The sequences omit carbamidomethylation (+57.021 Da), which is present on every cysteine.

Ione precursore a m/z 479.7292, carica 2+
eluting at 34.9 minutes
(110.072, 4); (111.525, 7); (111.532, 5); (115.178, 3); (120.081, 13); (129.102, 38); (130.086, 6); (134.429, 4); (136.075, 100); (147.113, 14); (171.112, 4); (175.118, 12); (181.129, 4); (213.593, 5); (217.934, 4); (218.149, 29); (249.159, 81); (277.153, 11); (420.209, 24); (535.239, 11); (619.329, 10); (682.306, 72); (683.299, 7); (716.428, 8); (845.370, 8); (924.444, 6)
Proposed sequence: IYFDSDAK (confidence 99%)
Chemical formula: C44H63N9O15
Explained intensity: 83%
Bond coverage: 6 of 7
Source protein: Mucolipin-2 (MCOLN2, Q8IZK6)
Peak annotations: 136.075: Imm-Y; 249.159: a2+; 682.306: y6+; 129.102: y1-H2O+; 218.149: y2+; 420.209: y4+; 147.113: y1+; 120.081: Imm-F; 277.153: b2+; 535.239: y5+; 845.370: y7+; 130.086: y1-NH3+

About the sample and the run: The material is from Homo sapiens. The protease used was trypsin. Fragmentation technique: HCD.